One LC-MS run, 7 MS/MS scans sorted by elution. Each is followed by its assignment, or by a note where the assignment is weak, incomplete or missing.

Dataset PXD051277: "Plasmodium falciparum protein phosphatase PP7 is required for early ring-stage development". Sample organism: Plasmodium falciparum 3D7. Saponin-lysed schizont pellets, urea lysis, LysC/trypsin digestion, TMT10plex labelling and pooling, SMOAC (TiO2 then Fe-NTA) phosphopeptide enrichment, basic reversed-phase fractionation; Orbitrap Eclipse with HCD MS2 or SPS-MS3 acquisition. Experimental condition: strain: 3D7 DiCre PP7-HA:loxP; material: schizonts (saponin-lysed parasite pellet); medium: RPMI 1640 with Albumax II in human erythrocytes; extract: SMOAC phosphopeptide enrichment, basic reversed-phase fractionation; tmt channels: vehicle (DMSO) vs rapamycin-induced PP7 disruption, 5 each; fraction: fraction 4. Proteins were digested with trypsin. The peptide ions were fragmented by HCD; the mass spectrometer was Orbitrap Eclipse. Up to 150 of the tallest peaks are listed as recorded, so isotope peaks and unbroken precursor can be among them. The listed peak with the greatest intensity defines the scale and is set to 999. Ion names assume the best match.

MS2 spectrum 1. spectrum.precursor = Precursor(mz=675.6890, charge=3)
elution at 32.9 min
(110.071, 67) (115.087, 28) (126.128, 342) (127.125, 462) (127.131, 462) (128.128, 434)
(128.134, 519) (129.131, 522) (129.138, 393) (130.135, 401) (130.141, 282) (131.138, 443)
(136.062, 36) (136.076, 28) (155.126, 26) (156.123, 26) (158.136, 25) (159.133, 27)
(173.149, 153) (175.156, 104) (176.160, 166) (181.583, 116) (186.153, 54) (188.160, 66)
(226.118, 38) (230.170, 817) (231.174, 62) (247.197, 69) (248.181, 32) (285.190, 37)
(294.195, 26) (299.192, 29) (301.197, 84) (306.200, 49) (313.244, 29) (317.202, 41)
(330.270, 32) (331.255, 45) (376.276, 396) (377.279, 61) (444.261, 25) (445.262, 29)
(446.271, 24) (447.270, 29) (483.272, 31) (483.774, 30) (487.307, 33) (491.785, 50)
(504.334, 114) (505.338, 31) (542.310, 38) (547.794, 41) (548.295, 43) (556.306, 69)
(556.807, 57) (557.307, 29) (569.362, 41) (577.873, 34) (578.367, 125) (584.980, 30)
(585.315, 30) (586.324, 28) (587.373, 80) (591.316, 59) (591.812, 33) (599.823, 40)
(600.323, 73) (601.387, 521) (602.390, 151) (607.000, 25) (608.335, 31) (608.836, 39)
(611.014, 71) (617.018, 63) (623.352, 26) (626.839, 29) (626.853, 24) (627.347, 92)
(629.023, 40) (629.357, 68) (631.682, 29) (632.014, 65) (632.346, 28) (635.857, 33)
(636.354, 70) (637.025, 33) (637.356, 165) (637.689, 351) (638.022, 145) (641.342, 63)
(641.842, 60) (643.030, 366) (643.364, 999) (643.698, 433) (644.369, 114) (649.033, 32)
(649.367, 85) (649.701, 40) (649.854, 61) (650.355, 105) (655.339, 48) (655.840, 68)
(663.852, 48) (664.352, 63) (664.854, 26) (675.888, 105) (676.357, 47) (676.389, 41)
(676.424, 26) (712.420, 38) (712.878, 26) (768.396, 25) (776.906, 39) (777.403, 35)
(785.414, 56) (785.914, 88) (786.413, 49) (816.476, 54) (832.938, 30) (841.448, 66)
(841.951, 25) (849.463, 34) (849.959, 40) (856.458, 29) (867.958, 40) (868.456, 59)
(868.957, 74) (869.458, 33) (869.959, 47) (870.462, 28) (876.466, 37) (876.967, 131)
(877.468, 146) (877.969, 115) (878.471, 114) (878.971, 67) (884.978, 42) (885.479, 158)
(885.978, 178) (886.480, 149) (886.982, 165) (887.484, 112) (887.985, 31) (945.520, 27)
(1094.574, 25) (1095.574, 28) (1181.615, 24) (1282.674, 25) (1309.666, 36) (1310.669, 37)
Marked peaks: 376.276: y1, 504.334: y2, 601.387: y3, 301.197: y3 2+, 816.476: y5, 945.520: y6, 487.307: y2-NH3, 712.420: y4-NH3, 306.200: b3-H3PO4 2+, 491.785: b6-H3PO4 2+, 556.306: b7-H3PO4 2+, 599.823: b8-H3PO4 2+, 663.852: b9-H3PO4 2+, 643.030: precursor-H3PO4 3+, 230.170: whole tag, 126.128: reporter ion, 127.125: reporter ion, 127.131: reporter ion, 128.128: reporter ion, 128.134: reporter ion, 129.131: reporter ion, 129.138: reporter ion, 130.135: reporter ion, 130.141: reporter ion, 131.138: reporter ion, 231.174: whole tag M+1, 377.279: y1 M+1, 505.338: y2 M+1, 556.807: b7-H3PO4 2+ M+1, 557.307: b7-H3PO4 2+ M+2, 602.390: y3 M+1, 664.352: b9-H3PO4 2+ M+1, 664.854: b9-H3PO4 2+ M+2
Peptide call: (tmt)-S(ph)RRELEESQPQK(tmt)
P(correct): 99%
Mass error: -0.3 ppm
Protein: Major facilitator superfamily-related transporter, putative (PF3D7_0614300, C6KSY4)
Species: Plasmodium falciparum
Measured neutral mass: 2024.045 Da

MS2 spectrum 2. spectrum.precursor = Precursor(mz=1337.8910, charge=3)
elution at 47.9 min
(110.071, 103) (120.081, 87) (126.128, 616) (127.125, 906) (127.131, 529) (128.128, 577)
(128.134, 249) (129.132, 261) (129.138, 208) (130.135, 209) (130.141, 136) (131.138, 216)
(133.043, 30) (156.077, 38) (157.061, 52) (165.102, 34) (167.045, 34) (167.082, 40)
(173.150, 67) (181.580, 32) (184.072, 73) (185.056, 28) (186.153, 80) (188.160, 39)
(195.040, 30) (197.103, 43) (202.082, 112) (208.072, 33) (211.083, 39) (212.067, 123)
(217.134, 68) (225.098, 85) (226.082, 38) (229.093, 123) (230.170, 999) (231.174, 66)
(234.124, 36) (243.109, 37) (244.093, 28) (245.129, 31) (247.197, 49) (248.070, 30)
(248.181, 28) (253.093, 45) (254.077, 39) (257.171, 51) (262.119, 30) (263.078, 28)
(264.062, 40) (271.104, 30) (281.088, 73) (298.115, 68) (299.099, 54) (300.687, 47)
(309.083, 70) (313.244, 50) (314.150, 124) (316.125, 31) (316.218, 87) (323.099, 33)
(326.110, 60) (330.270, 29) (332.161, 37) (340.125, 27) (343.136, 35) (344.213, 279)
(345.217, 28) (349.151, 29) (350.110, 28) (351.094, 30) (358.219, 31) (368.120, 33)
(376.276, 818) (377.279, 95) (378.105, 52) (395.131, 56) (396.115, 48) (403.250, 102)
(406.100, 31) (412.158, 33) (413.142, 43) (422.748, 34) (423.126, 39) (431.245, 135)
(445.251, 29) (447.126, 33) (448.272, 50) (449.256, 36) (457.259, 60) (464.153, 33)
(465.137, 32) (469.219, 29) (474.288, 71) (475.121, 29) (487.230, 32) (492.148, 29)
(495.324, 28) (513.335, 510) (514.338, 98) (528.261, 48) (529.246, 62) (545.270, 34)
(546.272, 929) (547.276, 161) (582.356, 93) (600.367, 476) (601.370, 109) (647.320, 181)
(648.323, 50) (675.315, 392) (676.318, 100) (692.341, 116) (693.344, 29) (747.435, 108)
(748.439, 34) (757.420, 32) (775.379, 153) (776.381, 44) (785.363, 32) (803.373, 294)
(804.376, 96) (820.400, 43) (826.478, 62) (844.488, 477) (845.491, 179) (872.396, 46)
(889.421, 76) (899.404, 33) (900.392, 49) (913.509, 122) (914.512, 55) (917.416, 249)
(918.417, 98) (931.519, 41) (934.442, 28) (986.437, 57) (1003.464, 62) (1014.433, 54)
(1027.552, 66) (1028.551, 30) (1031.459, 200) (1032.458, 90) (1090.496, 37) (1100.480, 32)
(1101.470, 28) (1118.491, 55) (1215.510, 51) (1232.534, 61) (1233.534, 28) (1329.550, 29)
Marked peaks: 376.276: y1, 513.335: y2, 257.171: y2 2+, 600.367: y3, 300.687: y3 2+, 747.435: y4, 844.488: y5, 422.748: y5 2+, 344.213: b1, 431.245: b2, 546.272: b3, 675.315: b4, 803.373: b5, 917.416: b6, 1031.459: b7, 1118.491: b8, 1232.534: b9, 495.324: y2-H2O, 582.356: y3-H2O, 826.478: y5-H2O, 913.509: y6-H3PO4, 457.259: y6-H3PO4 2+, 1027.552: y7-H3PO4, 528.261: b3-H2O, 529.246: b3-NH3, 785.363: b5-H2O, 899.404: b6-H2O, 900.392: b6-NH3, 1014.433: b7-NH3, 1100.480: b8-H2O, 1101.470: b8-NH3, 1215.510: b9-NH3, 1329.550: b10-NH3, 316.218: a1, 403.250: a2, 647.320: a4, 775.379: a5, 889.421: a6, 1003.464: a7, 1090.496: a8, 184.072: internal-NS-H2O, 197.103: internal-SH-CO, 202.082: internal-NS, 217.134: internal-PF-CO, 225.098: internal-SH, 229.093: internal-NN, 234.124: internal-NF-CO, 243.109: internal-QN, 245.129: internal-PF, 248.070: internal-C(cam)S, 262.119: internal-NF, 298.115: internal-NNS-H2O, 314.150: internal-PFS-H2O, 316.125: internal-NNS, 332.161: internal-PFS, 343.136: internal-NNN, 349.151: internal-SNF, 469.219: internal-PFSH, 110.071: imm. H, 120.081: imm. F, 133.043: imm. C(cam), 230.170: whole tag, 126.128: reporter ion, 127.125: reporter ion, 127.131: reporter ion, 128.128: reporter ion, 128.134: reporter ion, 129.132: reporter ion, 129.138: reporter ion, 130.135: reporter ion, 130.141: reporter ion, 131.138: reporter ion, 231.174: whole tag M+1, 345.217: b1 M+1, 377.279: y1 M+1, 514.338: y2 M+1, 547.276: b3 M+1, 601.370: y3 M+1, 648.323: a4 M+1, 676.318: b4 M+1, 748.439: y4 M+1, 776.381: a5 M+1, 804.376: b5 M+1, 845.491: y5 M+1, 914.512: y6-H3PO4 M+1, 918.417: b6 M+1, 1028.551: y7-H3PO4 M+1, 1032.458: b7 M+1, 1233.534: b9 M+1
Peptide call: (tmt)-NSDEQNNSNNNNNNSSSSNFC(cam)SNNNS(ph)PFSHK(tmt)
P(correct): 95%
Mass error: -0.0 ppm
Protein: DNA-(apurinic or apyrimidinic site) endonuclease (APE1, O97240)
Species: Plasmodium falciparum
Measured neutral mass: 4010.651 Da

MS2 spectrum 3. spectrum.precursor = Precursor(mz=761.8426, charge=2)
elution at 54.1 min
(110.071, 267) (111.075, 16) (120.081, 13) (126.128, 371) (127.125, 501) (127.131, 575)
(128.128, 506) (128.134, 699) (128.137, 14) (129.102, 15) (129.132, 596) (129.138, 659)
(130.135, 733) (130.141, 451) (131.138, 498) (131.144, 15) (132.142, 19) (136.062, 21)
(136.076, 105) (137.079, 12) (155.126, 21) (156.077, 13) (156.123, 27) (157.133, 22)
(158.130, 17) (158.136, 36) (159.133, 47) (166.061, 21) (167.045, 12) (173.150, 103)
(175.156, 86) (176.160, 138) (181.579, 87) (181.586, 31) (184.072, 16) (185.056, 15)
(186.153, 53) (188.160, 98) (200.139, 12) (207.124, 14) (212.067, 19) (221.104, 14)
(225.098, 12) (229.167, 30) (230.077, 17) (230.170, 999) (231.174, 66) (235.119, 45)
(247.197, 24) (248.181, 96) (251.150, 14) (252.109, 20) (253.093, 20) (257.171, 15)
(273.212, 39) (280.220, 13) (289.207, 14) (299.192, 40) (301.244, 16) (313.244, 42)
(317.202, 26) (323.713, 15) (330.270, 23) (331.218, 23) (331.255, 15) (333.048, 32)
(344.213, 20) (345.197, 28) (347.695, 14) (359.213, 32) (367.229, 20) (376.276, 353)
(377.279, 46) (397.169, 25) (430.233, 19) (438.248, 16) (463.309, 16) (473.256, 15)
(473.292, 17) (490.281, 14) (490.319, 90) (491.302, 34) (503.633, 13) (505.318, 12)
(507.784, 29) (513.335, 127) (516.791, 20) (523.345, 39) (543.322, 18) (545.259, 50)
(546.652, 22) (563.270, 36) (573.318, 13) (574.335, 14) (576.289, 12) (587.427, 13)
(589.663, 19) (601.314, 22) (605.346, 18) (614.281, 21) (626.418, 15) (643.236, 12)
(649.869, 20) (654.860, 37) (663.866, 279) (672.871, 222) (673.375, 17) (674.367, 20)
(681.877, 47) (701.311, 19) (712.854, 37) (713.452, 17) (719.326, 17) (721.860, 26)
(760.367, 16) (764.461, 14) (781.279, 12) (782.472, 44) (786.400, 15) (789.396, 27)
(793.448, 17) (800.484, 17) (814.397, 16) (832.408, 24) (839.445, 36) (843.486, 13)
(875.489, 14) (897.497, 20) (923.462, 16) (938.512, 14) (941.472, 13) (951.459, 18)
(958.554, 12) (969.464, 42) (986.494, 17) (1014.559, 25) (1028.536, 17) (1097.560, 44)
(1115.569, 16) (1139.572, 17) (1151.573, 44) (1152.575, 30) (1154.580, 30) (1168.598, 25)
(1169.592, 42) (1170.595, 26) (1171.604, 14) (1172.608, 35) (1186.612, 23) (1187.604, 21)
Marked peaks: 376.276: y1, 513.335: y2, 626.418: y3, 713.452: y4, 397.169: b1, 643.236: b3, 782.472: y5-H3PO4, 897.497: y6-H3PO4, 1028.536: y7-H3PO4, 430.233: b2-H3PO4, 545.259: b3-H3PO4, 712.854: precursor-H3PO4 2+, 110.071: imm. H, 230.170: whole tag, 126.128: reporter ion, 127.125: reporter ion, 127.131: reporter ion, 128.128: reporter ion, 128.134: reporter ion, 128.137: reporter ion, 129.132: reporter ion, 129.138: reporter ion, 130.135: reporter ion, 130.141: reporter ion, 131.138: reporter ion, 131.144: reporter ion, 111.075: imm. H M+1, 132.142: reporter ion M+1, 231.174: whole tag M+1, 377.279: y1 M+1
Peptide call: (tmt)-S(ph)MDS(ph)SIHK(tmt)
P(correct): 98%
Mass error: +0.1 ppm
Protein: Uncharacterized protein (PF3D7_1021700, Q8IJI6)
Species: Plasmodium falciparum
Measured neutral mass: 1521.671 Da

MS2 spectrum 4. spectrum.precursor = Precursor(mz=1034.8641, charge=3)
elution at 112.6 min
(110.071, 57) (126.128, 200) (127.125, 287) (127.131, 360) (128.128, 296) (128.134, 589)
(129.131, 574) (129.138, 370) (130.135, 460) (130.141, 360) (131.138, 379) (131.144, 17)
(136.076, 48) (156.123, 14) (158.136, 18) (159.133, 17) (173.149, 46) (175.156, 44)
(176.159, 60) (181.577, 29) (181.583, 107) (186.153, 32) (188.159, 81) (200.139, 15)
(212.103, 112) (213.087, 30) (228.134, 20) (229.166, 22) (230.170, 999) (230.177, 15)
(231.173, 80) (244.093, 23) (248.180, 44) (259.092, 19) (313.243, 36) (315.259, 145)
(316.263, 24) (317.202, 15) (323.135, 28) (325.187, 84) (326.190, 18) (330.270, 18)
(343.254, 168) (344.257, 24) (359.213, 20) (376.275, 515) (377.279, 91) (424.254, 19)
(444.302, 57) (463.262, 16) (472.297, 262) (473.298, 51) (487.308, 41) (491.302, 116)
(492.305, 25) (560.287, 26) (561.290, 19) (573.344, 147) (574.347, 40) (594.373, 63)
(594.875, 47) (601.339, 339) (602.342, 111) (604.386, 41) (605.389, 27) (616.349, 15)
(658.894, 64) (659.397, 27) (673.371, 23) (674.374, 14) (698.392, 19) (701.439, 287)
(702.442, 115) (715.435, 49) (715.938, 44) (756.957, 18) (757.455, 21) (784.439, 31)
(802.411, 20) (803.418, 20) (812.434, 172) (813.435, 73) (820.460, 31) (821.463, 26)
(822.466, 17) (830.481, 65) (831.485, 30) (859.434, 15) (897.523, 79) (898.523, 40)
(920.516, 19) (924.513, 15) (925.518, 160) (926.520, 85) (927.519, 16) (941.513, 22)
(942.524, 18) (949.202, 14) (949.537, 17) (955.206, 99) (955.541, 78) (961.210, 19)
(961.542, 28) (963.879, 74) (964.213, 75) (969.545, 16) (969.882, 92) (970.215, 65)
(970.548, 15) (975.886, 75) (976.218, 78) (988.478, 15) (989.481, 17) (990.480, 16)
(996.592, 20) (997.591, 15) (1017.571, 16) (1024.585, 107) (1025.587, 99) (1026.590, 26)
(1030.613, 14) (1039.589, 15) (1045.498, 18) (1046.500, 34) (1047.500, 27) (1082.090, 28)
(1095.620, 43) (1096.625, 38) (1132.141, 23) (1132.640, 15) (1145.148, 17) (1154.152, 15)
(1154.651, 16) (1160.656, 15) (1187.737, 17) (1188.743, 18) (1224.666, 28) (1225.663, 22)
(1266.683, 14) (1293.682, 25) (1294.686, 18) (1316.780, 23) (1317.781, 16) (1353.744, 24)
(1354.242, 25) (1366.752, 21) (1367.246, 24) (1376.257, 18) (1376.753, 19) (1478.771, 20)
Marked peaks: 376.275: y1, 491.302: y2, 604.386: y3, 701.439: y4, 830.481: y5, 1187.737: y6, 594.373: y6 2+, 1316.780: y7, 658.894: y7 2+, 715.435: y8 2+, 343.254: b1, 472.297: b2, 601.339: b3, 698.392: b4, 812.434: b5, 925.518: b6, 1024.585: b7, 1095.620: b8, 1224.666: b9, 756.957: y9-H3PO4 2+, 1293.682: b10-H3PO4, 315.259: a1, 444.302: a2, 573.344: a3, 784.439: a5, 897.523: a6, 996.592: a7, 200.139: internal-NL-CO, 212.103: internal-PN, 228.134: internal-NL, 259.092: internal-EE, 325.187: internal-PNL, 424.254: internal-PNLV, 487.308: internal-EK(tmt), 616.349: internal-EK(tmt)E, 230.170: whole tag, 126.128: reporter ion, 127.125: reporter ion, 127.131: reporter ion, 128.128: reporter ion, 128.134: reporter ion, 129.131: reporter ion, 129.138: reporter ion, 130.135: reporter ion, 130.141: reporter ion, 131.138: reporter ion, 131.144: reporter ion, 231.173: whole tag M+1, 316.263: a1 M+1, 326.190: internal-PNL M+1, 344.257: b1 M+1, 377.279: y1 M+1, 473.298: b2 M+1, 492.305: y2 M+1, 574.347: a3 M+1, 594.875: y6 2+ M+1, 602.342: b3 M+1, 605.389: y3 M+1, 659.397: y7 2+ M+1, 702.442: y4 M+1, 715.938: y8 2+ M+1, 757.455: y9-H3PO4 2+ M+1, 813.435: b5 M+1, 831.485: y5 M+1, 898.523: a6 M+1, 926.520: b6 M+1, 927.519: b6 M+2, 997.591: a7 M+1, 1025.587: b7 M+1, 1026.590: b7 M+2, 1096.625: b8 M+1, 1188.743: y6 M+1, 1225.663: b9 M+1, 1294.686: b10-H3PO4 M+1, 1317.781: y7 M+1
Peptide call: (tmt)-IEEPNLVAES(ph)TT(ph)IEK(tmt)EPIDK(tmt)
P(correct): 55%
Other candidates: (tmt)-IEEPNLVAEST(ph)T(ph)IEK(tmt)EPIDK(tmt) (prob. 30%); (tmt)-IEEPNLVAES(ph)T(ph)TIEK(tmt)EPIDK(tmt) (prob. 15%)
Positional isomers that this scan does not fully resolve.
Protein: Uncharacterized protein (PF3D7_1026600, Q8IJD6)
Species: Plasmodium falciparum
Measured neutral mass: 3101.570 Da

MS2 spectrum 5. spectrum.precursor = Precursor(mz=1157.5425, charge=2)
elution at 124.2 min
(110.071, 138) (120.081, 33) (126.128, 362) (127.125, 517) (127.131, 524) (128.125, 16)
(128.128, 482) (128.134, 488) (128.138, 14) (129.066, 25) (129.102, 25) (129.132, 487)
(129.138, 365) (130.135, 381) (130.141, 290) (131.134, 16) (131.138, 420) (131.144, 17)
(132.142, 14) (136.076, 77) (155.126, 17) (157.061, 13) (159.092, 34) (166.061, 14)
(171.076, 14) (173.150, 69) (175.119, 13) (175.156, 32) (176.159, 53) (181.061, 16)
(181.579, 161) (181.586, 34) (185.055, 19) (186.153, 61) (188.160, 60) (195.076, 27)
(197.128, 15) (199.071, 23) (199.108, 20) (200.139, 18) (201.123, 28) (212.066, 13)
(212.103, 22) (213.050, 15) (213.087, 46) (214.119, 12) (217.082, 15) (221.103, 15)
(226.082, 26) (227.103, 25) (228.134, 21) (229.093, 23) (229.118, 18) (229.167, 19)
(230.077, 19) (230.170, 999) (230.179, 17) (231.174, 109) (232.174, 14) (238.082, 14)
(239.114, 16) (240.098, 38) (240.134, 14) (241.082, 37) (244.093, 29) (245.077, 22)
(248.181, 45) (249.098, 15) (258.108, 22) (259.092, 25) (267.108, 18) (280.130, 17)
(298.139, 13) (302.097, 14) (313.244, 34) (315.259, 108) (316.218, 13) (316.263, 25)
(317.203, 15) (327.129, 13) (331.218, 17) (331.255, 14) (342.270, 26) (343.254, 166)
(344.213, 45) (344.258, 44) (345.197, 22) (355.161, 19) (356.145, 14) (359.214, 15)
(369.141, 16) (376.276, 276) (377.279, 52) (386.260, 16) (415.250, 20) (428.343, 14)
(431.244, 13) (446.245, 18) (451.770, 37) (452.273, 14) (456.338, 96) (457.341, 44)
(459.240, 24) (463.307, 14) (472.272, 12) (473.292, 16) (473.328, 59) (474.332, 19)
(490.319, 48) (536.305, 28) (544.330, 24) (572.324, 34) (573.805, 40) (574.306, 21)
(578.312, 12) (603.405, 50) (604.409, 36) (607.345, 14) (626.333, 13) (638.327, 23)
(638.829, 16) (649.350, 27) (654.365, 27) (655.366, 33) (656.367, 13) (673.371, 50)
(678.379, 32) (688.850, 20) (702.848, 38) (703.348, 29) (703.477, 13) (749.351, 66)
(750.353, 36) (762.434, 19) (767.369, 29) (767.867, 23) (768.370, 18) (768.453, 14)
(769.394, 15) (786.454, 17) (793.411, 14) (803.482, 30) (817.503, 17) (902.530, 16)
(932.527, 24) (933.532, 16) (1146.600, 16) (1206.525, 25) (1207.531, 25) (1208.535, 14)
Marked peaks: 376.276: y1, 654.365: y3, 769.394: y4, 343.254: b1, 456.338: b2, 603.405: b3, 817.503: b5, 932.527: b6, 473.292: y2-H2O, 315.259: a1, 428.343: a2, 120.081: imm. F, 136.076: imm. Y, 230.170: whole tag, 126.128: reporter ion, 127.125: reporter ion, 127.131: reporter ion, 128.125: reporter ion, 128.128: reporter ion, 128.134: reporter ion, 128.138: reporter ion, 129.132: reporter ion, 129.138: reporter ion, 130.135: reporter ion, 130.141: reporter ion, 131.134: reporter ion, 131.138: reporter ion, 131.144: reporter ion, 132.142: reporter ion M+1, 231.174: whole tag M+1, 232.174: whole tag M+2, 316.263: a1 M+1, 344.258: b1 M+1, 377.279: y1 M+1, 457.341: b2 M+1, 604.409: b3 M+1, 933.532: b6 M+1
Peptide call: (tmt)-IIFVDDT(ph)TSDEDYDK(tmt)
P(correct): 40%
Other candidates: (tmt)-IIFVDDTTS(ph)DEDYDK(tmt) (prob. 35%); (tmt)-IIFVDDTT(ph)SDEDYDK(tmt) (prob. 20%)
Positional isomers that this scan does not fully resolve.
Protein: CTP synthase (PF3D7_1410200, Q8ILZ3)
Species: Plasmodium falciparum
Measured neutral mass: 2313.070 Da

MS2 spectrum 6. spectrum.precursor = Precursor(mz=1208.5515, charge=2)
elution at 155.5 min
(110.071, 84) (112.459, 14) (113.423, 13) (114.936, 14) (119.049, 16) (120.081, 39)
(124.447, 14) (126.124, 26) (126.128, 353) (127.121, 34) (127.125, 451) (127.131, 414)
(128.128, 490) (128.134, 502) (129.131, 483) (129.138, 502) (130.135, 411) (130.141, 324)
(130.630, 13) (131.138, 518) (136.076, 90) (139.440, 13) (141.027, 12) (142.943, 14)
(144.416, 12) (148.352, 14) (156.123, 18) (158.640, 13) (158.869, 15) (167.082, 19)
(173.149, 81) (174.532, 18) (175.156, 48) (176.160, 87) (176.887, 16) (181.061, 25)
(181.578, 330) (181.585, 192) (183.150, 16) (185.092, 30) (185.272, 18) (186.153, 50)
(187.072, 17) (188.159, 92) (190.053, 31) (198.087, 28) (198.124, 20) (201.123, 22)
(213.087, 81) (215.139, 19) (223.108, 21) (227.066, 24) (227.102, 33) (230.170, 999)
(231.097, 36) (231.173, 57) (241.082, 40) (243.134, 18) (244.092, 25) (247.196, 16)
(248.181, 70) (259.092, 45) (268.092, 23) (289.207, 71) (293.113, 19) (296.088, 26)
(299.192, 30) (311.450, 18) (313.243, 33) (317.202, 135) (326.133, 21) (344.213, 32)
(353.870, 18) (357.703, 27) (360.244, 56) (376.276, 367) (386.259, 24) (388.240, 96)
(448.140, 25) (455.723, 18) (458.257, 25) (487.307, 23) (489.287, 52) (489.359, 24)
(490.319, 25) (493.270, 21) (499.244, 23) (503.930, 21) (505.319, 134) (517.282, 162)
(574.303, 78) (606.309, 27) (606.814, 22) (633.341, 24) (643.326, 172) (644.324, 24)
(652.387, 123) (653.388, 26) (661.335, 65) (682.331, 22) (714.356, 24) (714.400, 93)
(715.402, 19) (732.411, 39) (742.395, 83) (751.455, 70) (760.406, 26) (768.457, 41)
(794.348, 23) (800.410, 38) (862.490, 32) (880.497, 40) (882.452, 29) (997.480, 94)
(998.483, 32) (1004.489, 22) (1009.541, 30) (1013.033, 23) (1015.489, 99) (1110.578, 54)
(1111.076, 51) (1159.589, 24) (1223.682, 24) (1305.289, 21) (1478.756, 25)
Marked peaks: 376.276: y1, 505.319: y2, 652.387: y3, 751.455: y4, 880.497: y5, 1009.541: y6, 317.202: b1, 388.240: b2, 517.282: b3, 574.303: b4, 661.335: b5, 760.406: b6, 487.307: y2-H2O, 862.490: y5-H2O, 643.326: b5-H2O, 742.395: b6-H2O, 1015.489: b9-H3PO4, 289.207: a1, 360.244: a2, 489.287: a3, 633.341: a5, 732.411: a6, 120.081: imm. F, 230.170: whole tag, 126.124: reporter ion, 126.128: reporter ion, 127.121: reporter ion, 127.125: reporter ion, 127.131: reporter ion, 128.128: reporter ion, 128.134: reporter ion, 129.131: reporter ion, 129.138: reporter ion, 130.135: reporter ion, 130.141: reporter ion, 131.138: reporter ion, 231.173: whole tag M+1, 644.324: b5-H2O M+1, 653.388: y3 M+1
Peptide call: (tmt)-SAEGSVAS(ph)DIT(ph)EEVFEK(tmt)
P(correct): 70%
Other candidates: (tmt)-SAEGS(ph)VAS(ph)DITEEVFEK(tmt) (prob. 25%)
Positional isomers that this scan does not fully resolve.
Protein: Uncharacterized protein (PF3D7_1312800, Q8IEJ4)
Species: Plasmodium falciparum
Measured neutral mass: 2415.088 Da

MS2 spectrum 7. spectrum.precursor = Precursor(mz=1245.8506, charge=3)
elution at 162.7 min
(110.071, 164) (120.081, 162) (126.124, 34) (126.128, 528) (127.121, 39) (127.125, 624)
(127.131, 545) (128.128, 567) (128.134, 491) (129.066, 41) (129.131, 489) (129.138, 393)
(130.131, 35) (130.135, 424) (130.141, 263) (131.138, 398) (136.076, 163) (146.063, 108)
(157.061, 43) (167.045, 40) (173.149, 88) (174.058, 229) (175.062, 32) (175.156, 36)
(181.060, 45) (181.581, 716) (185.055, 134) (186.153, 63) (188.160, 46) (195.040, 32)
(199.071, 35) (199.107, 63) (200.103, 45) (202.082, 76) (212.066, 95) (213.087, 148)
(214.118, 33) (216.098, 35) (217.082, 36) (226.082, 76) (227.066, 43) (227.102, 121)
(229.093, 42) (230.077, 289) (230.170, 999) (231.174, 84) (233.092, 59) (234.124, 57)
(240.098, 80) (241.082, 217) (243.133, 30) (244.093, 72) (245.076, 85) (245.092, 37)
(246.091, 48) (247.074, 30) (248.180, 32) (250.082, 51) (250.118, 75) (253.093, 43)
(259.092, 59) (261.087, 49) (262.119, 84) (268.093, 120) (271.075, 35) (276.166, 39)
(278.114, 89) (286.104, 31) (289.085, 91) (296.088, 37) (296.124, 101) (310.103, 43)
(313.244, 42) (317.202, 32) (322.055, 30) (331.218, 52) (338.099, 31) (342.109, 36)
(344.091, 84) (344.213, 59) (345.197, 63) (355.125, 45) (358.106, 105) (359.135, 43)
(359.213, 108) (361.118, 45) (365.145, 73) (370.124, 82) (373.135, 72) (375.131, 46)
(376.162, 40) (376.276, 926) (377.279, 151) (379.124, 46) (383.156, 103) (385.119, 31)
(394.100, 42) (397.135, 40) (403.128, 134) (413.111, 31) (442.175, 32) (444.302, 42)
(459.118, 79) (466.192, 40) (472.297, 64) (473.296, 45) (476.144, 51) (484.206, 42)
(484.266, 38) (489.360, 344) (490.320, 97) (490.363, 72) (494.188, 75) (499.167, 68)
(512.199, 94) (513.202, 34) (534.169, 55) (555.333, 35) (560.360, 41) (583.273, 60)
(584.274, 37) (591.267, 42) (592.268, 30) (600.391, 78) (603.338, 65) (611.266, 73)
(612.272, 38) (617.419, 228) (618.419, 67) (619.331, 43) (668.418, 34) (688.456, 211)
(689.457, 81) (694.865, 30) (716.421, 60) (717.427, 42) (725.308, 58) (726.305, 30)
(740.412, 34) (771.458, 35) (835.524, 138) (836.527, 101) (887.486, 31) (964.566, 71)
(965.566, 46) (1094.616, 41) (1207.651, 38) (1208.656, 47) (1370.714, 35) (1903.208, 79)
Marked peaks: 376.276: y1, 489.360: y2, 617.419: y3, 688.456: y4, 835.524: y5, 964.566: y6, 1207.651: y8, 174.058: b1, 289.085: b2, 403.128: b3, 534.169: b4, 600.391: y3-NH3, 271.075: b2-H2O, 385.119: b3-H2O, 146.063: a1, 261.087: a2, 375.131: a3, 355.125: internal-EEN-H2O, 361.118: internal-DNM, 373.135: internal-EEN, 376.162: internal-NNF, 476.144: internal-DNMD, 120.081: imm. F, 136.076: imm. Y, 230.170: whole tag, 126.124: reporter ion, 126.128: reporter ion, 127.121: reporter ion, 127.125: reporter ion, 127.131: reporter ion, 128.128: reporter ion, 128.134: reporter ion, 129.131: reporter ion, 129.138: reporter ion, 130.131: reporter ion, 130.135: reporter ion, 130.141: reporter ion, 131.138: reporter ion, 175.062: b1 M+1, 231.174: whole tag M+1, 377.279: y1 M+1, 490.363: y2 M+1, 618.419: y3 M+1, 689.457: y4 M+1, 836.527: y5 M+1, 965.566: y6 M+1, 1208.656: y8 M+1
Peptide call: (ac)-MDNMDEENNFNFPESSEVNY(ph)NEEFAQIK(tmt)
P(correct): 40%
Other candidates: (ac)-MDNMDEENNFNFPESS(ph)EVNYNEEFAQIK(tmt) (prob. 25%); (ac)-MDNMDEENNFNFPES(ph)SEVNYNEEFAQIK(tmt) (prob. 25%)
Positional isomers that this scan does not fully resolve.
Protein: Uncharacterized protein (PF3D7_0709500, Q8IBZ4)
Species: Plasmodium falciparum
Measured neutral mass: 3734.530 Da